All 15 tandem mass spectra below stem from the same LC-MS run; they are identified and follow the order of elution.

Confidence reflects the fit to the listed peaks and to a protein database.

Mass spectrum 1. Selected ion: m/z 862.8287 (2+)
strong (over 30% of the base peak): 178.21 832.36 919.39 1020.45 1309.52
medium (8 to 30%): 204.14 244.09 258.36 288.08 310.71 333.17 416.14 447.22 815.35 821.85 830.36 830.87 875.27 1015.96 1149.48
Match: DGDQC[+57.0215]ETSPC[+57.0215]QNEGK
P(correct): 99%
Lower-ranked matches: n/a
Mass error: +0.9 ppm; Cleavages seen: 9 of 14
Labelled peaks: 204.14 (y2); 244.09 (int DQ); 288.08 (b3); 333.17 (y3); 416.14 (b4); 447.22 (y4); 815.35 (y7-NH3); 832.36 (y7); 875.27 (b8-H2O); 919.39 (y8); 1020.45 (y9); 1149.48 (y10); 1309.52 (y11)

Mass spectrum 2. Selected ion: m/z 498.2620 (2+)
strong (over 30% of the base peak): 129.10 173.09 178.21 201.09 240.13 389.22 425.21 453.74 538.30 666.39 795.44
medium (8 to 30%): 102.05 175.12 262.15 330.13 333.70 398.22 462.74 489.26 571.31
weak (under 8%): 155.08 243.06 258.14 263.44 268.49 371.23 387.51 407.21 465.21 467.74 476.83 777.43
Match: AEEKLYSR
P(correct): 99%
Lower-ranked matches: n/a
Mass error: +1.1 ppm; Cleavages seen: 7 of 7
Labelled peaks: 102.05 (imm(E)); 173.09 (a2); 175.12 (y1); 201.09 (b2); 240.13 (int EK-H2O); 258.14 (int EK); 262.15 (y2); 330.13 (b3); 333.70 (y5²⁺); 389.22 (y6-H2O²⁺); 398.22 (y6²⁺); 407.21 (y3-H2O); 425.21 (y3); 453.74 (y7-H2O²⁺); 462.74 (y7²⁺); 489.26 (precursor-H2O²⁺); 538.30 (y4); 571.31 (b5); 666.39 (y5); 777.43 (y6-H2O); 795.44 (y6)

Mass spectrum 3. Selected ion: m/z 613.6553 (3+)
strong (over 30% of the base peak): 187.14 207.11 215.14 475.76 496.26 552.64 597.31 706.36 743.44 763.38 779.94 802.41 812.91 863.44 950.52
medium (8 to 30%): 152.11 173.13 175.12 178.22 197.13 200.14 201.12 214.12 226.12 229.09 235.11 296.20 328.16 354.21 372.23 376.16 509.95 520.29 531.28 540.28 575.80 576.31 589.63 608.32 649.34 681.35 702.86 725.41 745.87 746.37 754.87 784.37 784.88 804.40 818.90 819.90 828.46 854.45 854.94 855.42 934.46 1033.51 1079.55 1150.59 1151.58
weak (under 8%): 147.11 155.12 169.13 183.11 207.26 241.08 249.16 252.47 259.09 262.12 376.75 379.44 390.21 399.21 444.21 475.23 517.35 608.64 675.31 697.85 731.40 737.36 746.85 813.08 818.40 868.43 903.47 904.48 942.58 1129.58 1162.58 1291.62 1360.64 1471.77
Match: LTVNNFAEPQKTPSHR
P(correct): 99%
Lower-ranked matches: n/a
Mass error: +0.3 ppm; Cleavages seen: 13 of 15
Labelled peaks: 173.13 (int TV-CO); 175.12 (y1); 183.11 (int TV-H2O); 187.14 (a2); 197.13 (b2-H2O); 201.12 (int TV); 214.12 (int VN); 215.14 (b2); 226.12 (int PQ); 229.09 (int NN); 262.12 (int NF); 296.20 (b3-H2O); 354.21 (int PQK); 376.16 (int NNF); 399.21 (y3); 475.23 (int VNNF); 475.76 (y8²⁺); 496.26 (y4); 531.28 (y9-H2O²⁺); 540.28 (y9²⁺); 575.80 (y10²⁺); 597.31 (y5); 649.34 (y11²⁺); 706.36 (y12²⁺); 725.41 (y6); 754.87 (y13-NH3²⁺); 763.38 (y13²⁺); 804.40 (y14-NH3²⁺); 812.91 (y14²⁺); 863.44 (y15²⁺); 950.52 (y8); 1079.55 (y9); 1150.59 (y10)

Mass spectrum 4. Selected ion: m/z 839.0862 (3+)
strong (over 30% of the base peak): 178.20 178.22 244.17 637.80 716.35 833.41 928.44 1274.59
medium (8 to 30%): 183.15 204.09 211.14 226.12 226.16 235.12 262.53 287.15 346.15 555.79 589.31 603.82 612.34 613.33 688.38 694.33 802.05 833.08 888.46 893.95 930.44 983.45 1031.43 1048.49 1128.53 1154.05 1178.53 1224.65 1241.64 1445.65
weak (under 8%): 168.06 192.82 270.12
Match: QWTNKAVGDKLPEC[+57.0215]EAVC[+57.0215]GKPK
P(correct): 90%
Lower-ranked matches: n/a
Mass error: +0.3 ppm; Cleavages seen: 8 of 21
Labelled peaks: 183.15 (int LP-CO); 211.14 (int LP); 226.16 (y2-H2O); 244.17 (y2); 287.15 (a2); 346.15 (int C[+57.0215]GK); 555.79 (b10-H2O²⁺); 589.31 (y5); 612.34 (b11-H2O²⁺); 637.80 (y11²⁺); 688.38 (y6); 694.33 (y12²⁺); 833.08 (precursor-H2O³⁺); 833.41 (precursor-NH3³⁺); 888.46 (y8); 893.95 (y16²⁺); 983.45 (b9-NH3); 1048.49 (y9); 1224.65 (b11-NH3); 1241.64 (b11); 1274.59 (y11)

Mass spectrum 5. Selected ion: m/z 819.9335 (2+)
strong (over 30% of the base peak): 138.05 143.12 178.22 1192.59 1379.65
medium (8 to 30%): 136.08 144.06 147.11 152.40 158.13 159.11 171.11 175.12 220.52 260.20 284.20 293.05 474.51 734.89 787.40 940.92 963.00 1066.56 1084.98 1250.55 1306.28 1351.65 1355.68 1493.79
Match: AVLYNYRQNQELK
P(correct): 90%
Lower-ranked matches: n/a
Mass error: -0.1 ppm; Cleavages seen: 5 of 12
Labelled peaks: 136.08 (imm(Y)); 143.12 (a2); 147.11 (y1); 171.11 (b2); 260.20 (y2); 284.20 (b3); 734.89 (y11²⁺); 1192.59 (y9); 1355.68 (y10); 1379.65 (b11)

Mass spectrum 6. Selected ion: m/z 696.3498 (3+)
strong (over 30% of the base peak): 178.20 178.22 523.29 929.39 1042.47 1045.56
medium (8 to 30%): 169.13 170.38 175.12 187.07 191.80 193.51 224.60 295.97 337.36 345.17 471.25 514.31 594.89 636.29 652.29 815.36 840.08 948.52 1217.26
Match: RC[+57.0215]STFYNLPTEQSSLRK
P(correct): 90%
Lower-ranked matches: n/a
Mass error: +0.5 ppm; Cleavages seen: 5 of 16; From protein: Complement C3 (LOC714514, A0A5F7ZKP5)
Labelled peaks: 523.29 (y9²⁺); 652.29 (b5); 815.36 (b6); 929.39 (b7); 948.52 (y8); 1042.47 (b8); 1045.56 (y9)

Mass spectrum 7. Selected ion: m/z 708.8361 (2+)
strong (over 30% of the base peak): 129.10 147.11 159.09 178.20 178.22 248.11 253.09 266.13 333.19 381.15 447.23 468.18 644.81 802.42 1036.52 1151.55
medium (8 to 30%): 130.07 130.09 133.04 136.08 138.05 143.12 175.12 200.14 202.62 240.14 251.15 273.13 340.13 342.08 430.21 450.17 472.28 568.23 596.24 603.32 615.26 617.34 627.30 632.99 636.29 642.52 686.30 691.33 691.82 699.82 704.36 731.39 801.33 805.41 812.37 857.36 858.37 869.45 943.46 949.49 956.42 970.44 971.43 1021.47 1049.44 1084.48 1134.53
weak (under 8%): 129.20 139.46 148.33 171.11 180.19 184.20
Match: GAHDSFANGINWK
P(correct): 99%
Lower-ranked matches: n/a
Mass error: -0.4 ppm; Cleavages seen: 11 of 12; From protein: Ficolin 2 (LOC100427524, A0A5F8AQE9)
Labelled peaks: 129.10 (y1-H2O); 130.09 (y1-NH3); 147.11 (y1); 159.09 (imm(W)); 248.11 (b3-H2O); 253.09 (int HD); 266.13 (b3); 333.19 (y2); 381.15 (b4); 430.21 (y3-NH3); 447.23 (y3); 450.17 (b5-H2O); 468.18 (b5); 615.26 (b6); 617.34 (y5); 636.29 (y11-NH3²⁺); 644.81 (y11²⁺); 686.30 (b7); 699.82 (precursor-H2O²⁺); 731.39 (y6); 802.42 (y7); 857.36 (b9); 949.49 (y8); 970.44 (b10); 1036.52 (y9); 1084.48 (b11); 1134.53 (y10-NH3); 1151.55 (y10)

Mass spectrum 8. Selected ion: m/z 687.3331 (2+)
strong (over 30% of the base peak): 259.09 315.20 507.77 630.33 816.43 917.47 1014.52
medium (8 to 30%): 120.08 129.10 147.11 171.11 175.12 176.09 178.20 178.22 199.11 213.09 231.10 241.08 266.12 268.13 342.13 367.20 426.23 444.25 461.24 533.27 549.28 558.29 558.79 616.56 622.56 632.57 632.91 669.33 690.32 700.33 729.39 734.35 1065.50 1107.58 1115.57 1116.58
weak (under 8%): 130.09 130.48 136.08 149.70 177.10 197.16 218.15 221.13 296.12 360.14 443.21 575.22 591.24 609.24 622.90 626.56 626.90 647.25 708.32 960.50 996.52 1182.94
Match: EETPTSVWEPAK
P(correct): 99%
Lower-ranked matches: n/a
Mass error: +0.4 ppm; Cleavages seen: 10 of 11
Labelled peaks: 129.10 (y1-H2O); 130.09 (y1-NH3); 147.11 (y1); 171.11 (int TP-CO); 199.11 (int TP); 218.15 (y2); 231.10 (a2); 241.08 (b2-H2O); 259.09 (b2); 315.20 (y3); 342.13 (b3-H2O); 360.14 (b3); 426.23 (y4-H2O); 444.25 (y4); 507.77 (y9²⁺); 549.28 (y10-H2O²⁺); 558.29 (y10²⁺); 558.79 (y10²⁺ isotope); 630.33 (y5); 700.33 (int PTSVWE); 729.39 (y6); 816.43 (y7); 917.47 (y8); 996.52 (y9-H2O); 1014.52 (y9); 1115.57 (y10)

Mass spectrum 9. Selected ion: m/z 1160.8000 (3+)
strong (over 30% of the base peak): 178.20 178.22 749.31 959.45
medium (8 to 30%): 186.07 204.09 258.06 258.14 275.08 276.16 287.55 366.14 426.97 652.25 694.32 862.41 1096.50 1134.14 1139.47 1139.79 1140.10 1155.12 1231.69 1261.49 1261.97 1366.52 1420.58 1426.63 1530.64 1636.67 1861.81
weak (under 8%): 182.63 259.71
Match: C[+57.0215]NM[+15.9949]GYEYSERGDSVC[+57.0215]TESGWHPLPSC[+57.0215]EEK
P(correct): 90%
Lower-ranked matches: n/a
Mass error: -0.5 ppm; Cleavages seen: 8 of 28
Labelled peaks: 258.06 (b2-NH3); 258.14 (y2-H2O); 275.08 (b2); 276.16 (y2); 652.25 (y5); 749.31 (y6); 862.41 (y7); 959.45 (y8); 1096.50 (y9); 1139.47 (precursor-CH4SO³⁺); 1155.12 (precursor-NH3³⁺); 1261.49 (b21²⁺); 1366.52 (b23²⁺); 1426.63 (y12)

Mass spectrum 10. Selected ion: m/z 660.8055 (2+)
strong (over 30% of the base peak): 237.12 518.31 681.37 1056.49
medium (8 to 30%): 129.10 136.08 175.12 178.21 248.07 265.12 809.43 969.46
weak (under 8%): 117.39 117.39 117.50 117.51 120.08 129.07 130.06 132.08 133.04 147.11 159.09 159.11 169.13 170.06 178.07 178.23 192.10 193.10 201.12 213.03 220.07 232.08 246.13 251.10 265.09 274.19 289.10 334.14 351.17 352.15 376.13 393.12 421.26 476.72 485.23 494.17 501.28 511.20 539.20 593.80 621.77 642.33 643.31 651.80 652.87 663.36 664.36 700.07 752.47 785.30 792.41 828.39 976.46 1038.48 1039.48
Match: TYSC[+57.0215]QYPFVR
P(correct): 99%
Lower-ranked matches: n/a
Mass error: -0.3 ppm; Cleavages seen: 8 of 9
Labelled peaks: 120.08 (imm(F)); 133.04 (imm(C(cam))); 136.08 (imm(Y)); 175.12 (y1); 220.07 (int SC[+57.0215]-CO); 237.12 (a2); 248.07 (int SC[+57.0215]); 251.10 (int YS); 265.12 (b2); 274.19 (y2); 289.10 (int C[+57.0215]Q); 334.14 (b3-H2O); 352.15 (b3); 376.13 (int SC[+57.0215]Q); 421.26 (y3); 476.72 (y7-NH3²⁺); 485.23 (y7²⁺); 494.17 (b4-H2O); 501.28 (y4-NH3); 518.31 (y4); 539.20 (int YSC[+57.0215]Q); 651.80 (precursor-H2O²⁺); 681.37 (y5); 785.30 (b6-H2O); 792.41 (y6-NH3); 809.43 (y6); 969.46 (y7); 1038.48 (y8-H2O); 1056.49 (y8)

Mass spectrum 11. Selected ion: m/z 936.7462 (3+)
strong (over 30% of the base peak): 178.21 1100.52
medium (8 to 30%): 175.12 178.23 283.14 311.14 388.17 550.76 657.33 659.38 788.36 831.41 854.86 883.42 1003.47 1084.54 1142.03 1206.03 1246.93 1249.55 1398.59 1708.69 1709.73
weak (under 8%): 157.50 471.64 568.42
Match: FYSEKEC[+57.0215]REYC[+57.0215]GVPGDGDEELLR
P(correct): 90%
Lower-ranked matches: n/a
Mass error: +0.0 ppm; Cleavages seen: 6 of 22
Labelled peaks: 175.12 (y1); 283.14 (a2); 311.14 (b2); 550.76 (y10²⁺); 831.41 (y7); 854.86 (b13²⁺); 1003.47 (y9); 1100.52 (y10); 1206.03 (y20²⁺); 1249.55 (y21²⁺)

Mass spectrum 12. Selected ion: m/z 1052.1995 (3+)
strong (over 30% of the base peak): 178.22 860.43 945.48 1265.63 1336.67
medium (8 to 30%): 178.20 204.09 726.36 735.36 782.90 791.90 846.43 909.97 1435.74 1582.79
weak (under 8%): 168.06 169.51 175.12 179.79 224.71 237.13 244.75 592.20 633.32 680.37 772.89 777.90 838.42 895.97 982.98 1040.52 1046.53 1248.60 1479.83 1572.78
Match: FLQEQGHRAEATTLHVAPQGTAMAVSTFR
P(correct): 90%
Lower-ranked matches: n/a
Mass error: -0.4 ppm; Cleavages seen: 8 of 28
Labelled peaks: 175.12 (y1); 237.13 (int HV); 633.32 (y12²⁺); 680.37 (y6); 726.36 (b13-H2O²⁺); 735.36 (b13²⁺); 777.90 (y15-H2O²⁺); 782.90 (b14-H2O²⁺); 791.90 (b14²⁺); 860.43 (b15²⁺); 909.97 (b16²⁺); 945.48 (b17²⁺); 1040.52 (y10); 1046.53 (precursor-NH3³⁺); 1248.60 (y12-NH3); 1265.63 (y12); 1336.67 (y13); 1435.74 (y14); 1572.78 (y15); 1582.79 (b14)

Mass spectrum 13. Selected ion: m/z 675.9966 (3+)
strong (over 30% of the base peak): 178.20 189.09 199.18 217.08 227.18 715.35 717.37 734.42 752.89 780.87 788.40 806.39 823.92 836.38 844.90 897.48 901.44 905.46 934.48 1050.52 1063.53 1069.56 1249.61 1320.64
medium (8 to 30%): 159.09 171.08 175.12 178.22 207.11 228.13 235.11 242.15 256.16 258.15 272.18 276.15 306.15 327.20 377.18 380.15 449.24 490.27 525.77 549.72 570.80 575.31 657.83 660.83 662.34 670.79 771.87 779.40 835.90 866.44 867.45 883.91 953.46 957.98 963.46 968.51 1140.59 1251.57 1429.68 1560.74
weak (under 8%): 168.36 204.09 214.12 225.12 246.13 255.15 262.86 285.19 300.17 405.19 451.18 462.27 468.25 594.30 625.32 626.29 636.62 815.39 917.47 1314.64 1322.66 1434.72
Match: SEYAAALAWEKGSSGLEEK
P(correct): 99%
Lower-ranked matches: n/a
Mass error: -0.6 ppm; Cleavages seen: 13 of 18
Labelled peaks: 159.09 (imm(W)); 189.09 (a2); 207.11 (int YA-CO); 214.12 (int AAA); 217.08 (b2); 235.11 (int YA); 256.16 (int AAL); 258.15 (y2-H2O); 276.15 (y2); 306.15 (int YAA); 327.20 (int AAAL); 377.18 (int YAAA); 380.15 (b3); 451.18 (b4); 575.31 (y5); 660.83 (y12²⁺); 662.34 (y6); 717.37 (y13²⁺); 752.89 (y14²⁺); 779.40 (y15-H2O²⁺); 788.40 (y15²⁺); 806.39 (y8); 823.92 (y16²⁺); 905.46 (y17²⁺); 934.48 (y9); 963.46 (b9); 1063.53 (y10); 1249.61 (y11); 1320.64 (y12)
Probable second peptide in the scan: LLLQMDSSATAYGSTVSKR (3+, m/z 676.69): 175.12 (y1); 227.18 (b2); 734.42 (y7); 897.48 (y8); 968.51 (y9); 1069.56 (y10); 1140.59 (y11); 1560.74 (y15)

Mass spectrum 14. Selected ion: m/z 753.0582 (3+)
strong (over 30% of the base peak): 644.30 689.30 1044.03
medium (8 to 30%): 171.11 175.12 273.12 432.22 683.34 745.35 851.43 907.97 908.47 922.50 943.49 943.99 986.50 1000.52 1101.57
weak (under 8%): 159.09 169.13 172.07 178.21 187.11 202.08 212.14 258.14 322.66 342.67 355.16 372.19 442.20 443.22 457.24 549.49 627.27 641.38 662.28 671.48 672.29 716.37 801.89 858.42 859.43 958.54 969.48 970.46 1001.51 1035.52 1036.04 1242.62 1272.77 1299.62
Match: AVSNAIVRFPTDQLTPDQER
P(correct): 99%
Lower-ranked matches: n/a
Mass error: +1.3 ppm; Cleavages seen: 13 of 19
Labelled peaks: 171.11 (b2); 175.12 (y1); 187.11 (int VS); 202.08 (int SN); 258.14 (b3); 273.12 (int SNA); 322.66 (y5²⁺); 355.16 (b4-NH3); 372.19 (b4); 432.22 (y3); 443.22 (b5); 627.27 (y5-NH3); 644.30 (y5); 745.35 (y6); 801.89 (y13²⁺); 851.43 (y14²⁺); 858.42 (y7); 907.97 (y15²⁺); 908.47 (y15²⁺ isotope); 943.49 (y16²⁺); 943.99 (y16²⁺ isotope); 958.54 (b9); 969.48 (y8-NH3); 986.50 (y8); 1000.52 (y17²⁺); 1035.52 (y18-NH3²⁺); 1044.03 (y18²⁺); 1299.62 (y11)

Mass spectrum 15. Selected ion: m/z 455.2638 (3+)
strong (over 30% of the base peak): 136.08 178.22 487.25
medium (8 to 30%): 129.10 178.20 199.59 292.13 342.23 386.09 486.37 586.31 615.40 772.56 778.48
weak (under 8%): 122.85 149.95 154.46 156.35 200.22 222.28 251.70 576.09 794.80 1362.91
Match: RC[+57.0215]LGVYELLLK
P(correct): 90%
Lower-ranked matches: n/a
Mass error: +0.2 ppm; Cleavages seen: 4 of 10
Labelled peaks: 129.10 (y1-H2O); 136.08 (imm(Y)); 486.37 (y4); 487.25 (b4); 586.31 (b5); 615.40 (y5); 778.48 (y6)

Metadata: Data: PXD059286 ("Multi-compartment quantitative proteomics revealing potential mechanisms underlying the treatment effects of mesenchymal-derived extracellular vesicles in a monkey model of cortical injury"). In terms of species, the sample is from Macaca mulatta. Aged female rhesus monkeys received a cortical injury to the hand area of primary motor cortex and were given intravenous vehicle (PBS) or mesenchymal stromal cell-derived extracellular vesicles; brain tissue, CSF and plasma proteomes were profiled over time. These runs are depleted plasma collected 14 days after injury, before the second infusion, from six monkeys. Recorded for this sample: material: depleted plasma; health: cortical injury of primary motor cortex; time: 14 days after injury (before second infusion). Proteolytic enzyme: trypsin. The instrument in this experiment was Orbitrap Fusion Lumos; ions were fragmented by HCD.